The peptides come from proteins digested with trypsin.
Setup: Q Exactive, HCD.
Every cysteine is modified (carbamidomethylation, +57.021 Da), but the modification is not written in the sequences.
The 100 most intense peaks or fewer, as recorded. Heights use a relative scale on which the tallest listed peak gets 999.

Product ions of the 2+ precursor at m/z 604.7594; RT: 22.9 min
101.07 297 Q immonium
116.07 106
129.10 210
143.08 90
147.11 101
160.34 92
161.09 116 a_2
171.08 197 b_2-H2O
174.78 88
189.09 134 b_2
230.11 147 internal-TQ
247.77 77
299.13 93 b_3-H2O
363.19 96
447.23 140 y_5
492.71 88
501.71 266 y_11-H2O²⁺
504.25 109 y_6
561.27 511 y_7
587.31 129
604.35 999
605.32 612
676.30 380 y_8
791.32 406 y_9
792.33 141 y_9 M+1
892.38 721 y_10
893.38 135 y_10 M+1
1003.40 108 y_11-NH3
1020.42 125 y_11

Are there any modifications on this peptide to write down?
No modifications to list.

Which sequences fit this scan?
STQTDDGGGASGR
Chance of being right: 0.99

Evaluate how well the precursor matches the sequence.
m/z (calc) = 604.7605; error = -1.9 ppm.

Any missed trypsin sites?
No site was missed.